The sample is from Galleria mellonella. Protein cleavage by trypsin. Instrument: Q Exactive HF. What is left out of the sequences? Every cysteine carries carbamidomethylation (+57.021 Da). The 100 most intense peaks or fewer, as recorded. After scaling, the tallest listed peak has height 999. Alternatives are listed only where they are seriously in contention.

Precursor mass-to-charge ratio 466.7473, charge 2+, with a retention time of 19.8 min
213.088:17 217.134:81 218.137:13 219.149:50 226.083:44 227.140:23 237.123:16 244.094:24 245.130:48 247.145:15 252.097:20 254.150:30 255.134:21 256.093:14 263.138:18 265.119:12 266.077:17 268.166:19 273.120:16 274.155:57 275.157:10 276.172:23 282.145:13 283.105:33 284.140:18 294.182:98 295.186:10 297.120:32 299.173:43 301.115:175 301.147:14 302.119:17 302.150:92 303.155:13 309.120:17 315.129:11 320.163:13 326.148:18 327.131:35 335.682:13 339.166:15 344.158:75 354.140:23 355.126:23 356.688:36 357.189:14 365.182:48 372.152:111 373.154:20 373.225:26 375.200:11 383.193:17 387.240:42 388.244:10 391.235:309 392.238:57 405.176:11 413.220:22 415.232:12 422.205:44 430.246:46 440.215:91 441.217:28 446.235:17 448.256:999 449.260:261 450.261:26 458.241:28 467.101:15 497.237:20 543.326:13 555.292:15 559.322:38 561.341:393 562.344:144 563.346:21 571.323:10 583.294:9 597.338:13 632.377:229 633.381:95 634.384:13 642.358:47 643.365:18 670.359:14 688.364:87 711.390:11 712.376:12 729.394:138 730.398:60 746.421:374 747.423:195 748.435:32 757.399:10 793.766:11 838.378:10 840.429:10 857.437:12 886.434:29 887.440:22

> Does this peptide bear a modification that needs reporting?
No, none to report.

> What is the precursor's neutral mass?
Result 931.480 Da; calc: (m/z − 1.00728) × 2.

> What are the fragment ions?
int. PF-CO 217.134; int. PF-CO isotope 218.137; int. EN-H2O 226.083; int. EN 244.094; int. PF 245.130; int. IGP 268.166; a3 273.120; y2-H2O 276.172; b3-H2O 283.105; y2 294.182; y2 isotope 295.186; int. ENA-H2O 297.120; int. NAI 299.173; b3 301.115; b3 isotope 302.119; int. GPF 302.150; int. GPF isotope 303.155; int. ENA 315.129; a4 344.158; b4-H2O 354.140; b4-NH3 355.126; b4 372.152; b4 isotope 373.154; y3-H2O 373.225; y3 391.235; y3 isotope 392.238; int. IGPF 415.232; y4-H2O 430.246; y4 448.256; y4 isotope 449.260; y4 2nd isotope 450.261; y5 561.341; y5 isotope 562.344; y5 2nd isotope 563.346; y6 632.377; y6 isotope 633.381; y6 2nd isotope 634.384; y7-NH3 729.394; y7-NH3 isotope 730.398; y7 746.421; y7 isotope 747.423

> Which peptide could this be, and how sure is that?
GENAIGPFK, 0.99

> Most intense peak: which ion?
m/z 448.256, ion y4, the last 4 residues (GPFK), charge 1+.